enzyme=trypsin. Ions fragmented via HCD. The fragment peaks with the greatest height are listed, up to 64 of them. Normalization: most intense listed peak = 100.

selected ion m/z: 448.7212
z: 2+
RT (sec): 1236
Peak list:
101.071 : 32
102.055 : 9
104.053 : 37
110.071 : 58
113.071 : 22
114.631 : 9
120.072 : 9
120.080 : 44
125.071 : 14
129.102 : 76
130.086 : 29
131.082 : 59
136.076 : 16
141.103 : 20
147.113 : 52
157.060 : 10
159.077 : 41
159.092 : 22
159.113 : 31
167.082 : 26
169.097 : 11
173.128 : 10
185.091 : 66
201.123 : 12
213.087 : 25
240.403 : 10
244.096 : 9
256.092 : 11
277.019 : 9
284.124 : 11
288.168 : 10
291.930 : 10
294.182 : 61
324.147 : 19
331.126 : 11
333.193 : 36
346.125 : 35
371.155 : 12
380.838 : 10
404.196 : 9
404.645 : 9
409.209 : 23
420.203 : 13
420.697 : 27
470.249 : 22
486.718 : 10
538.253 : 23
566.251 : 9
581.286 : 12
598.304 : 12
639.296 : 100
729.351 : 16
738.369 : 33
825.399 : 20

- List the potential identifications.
  #1 ASVTEDFK (almost certain)

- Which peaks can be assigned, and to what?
  147.113 = y1+ | 294.182 = y2+ | 409.209 = y3+ | 538.253 = y4+ | 639.296 = y5+ | 738.369 = y6+ | 825.399 = y7+ | 159.077 = b2+ | 129.102 = y1-H2O+ | 130.086 = y1-NH3+ | 404.196 = y7-H2O++ | 131.082 = a2+ | 346.125 = internal TED | 102.055 = immonium E | 120.080 = immonium F

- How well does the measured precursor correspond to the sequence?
  The calculated m/z comes out at 448.7216, for an error of -1.0 ppm.

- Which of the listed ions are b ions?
  b2.

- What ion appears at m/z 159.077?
  The ion b2+ accounts for m/z 159.077: the first 2 residues (AS), charge 1+.